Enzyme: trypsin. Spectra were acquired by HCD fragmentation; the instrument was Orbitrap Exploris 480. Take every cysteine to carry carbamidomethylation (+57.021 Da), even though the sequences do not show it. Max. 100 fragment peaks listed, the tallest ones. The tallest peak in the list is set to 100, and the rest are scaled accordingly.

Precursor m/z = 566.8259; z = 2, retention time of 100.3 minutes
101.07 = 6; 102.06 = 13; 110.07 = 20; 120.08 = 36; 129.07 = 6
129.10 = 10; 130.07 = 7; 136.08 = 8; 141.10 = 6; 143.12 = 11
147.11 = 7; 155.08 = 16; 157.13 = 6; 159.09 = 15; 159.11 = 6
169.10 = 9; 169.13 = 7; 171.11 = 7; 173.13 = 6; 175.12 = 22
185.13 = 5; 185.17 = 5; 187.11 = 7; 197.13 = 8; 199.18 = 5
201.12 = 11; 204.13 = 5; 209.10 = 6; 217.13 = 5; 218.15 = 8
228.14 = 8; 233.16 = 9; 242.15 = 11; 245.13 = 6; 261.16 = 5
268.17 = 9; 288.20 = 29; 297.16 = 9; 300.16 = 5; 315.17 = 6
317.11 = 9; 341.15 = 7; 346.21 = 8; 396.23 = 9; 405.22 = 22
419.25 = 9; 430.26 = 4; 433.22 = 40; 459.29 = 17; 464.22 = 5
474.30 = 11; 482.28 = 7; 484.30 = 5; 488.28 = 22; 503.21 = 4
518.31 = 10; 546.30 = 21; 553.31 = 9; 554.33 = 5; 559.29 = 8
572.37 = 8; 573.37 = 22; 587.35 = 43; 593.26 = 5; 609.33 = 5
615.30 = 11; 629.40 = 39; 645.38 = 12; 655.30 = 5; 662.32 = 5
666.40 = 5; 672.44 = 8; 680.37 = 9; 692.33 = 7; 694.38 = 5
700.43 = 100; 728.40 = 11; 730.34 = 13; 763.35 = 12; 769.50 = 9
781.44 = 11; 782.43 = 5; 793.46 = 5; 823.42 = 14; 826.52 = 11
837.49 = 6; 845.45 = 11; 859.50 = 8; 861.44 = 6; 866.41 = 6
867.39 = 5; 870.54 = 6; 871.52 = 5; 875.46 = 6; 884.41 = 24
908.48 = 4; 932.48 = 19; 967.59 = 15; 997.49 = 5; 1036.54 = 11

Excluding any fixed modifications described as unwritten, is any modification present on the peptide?
Yes. On the peptide: cyclisation to pyroglutamate on the N-terminus.

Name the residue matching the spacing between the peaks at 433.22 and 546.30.
The distance between the peaks is 113.08, which fits the residue mass of leucine or isoleucine (L/I), 113.08.

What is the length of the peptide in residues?
It contains 10 residues.

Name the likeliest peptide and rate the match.
[-17.0265]-QIAHLVAELR [very high, 99%]

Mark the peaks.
{"700.43": "y_6", "587.35": "y_5", "433.22": "b_4", "288.20": "y_2", "175.12": "y_1", "488.28": "y_4", "405.22": "a_4", "546.30": "b_5", "110.07": "imm H", "102.06": "imm E", "645.38": "b_6", "845.45": "b_8", "518.31": "a_5", "419.25": "y_7²⁺", "268.17": "a_3", "197.13": "a_2", "837.49": "y_7", "101.07": "imm Q", "300.16": "internal VAE"}
Likely co-fragmented peptide: ISREEIFGPVVSVIR, charge 3, m/z 567.66; its peaks: b_2 201.12, y_4 474.30, y_5 573.37, y_6 672.44, b_6 728.40, y_8 826.52, b_7 875.46, b_8 932.48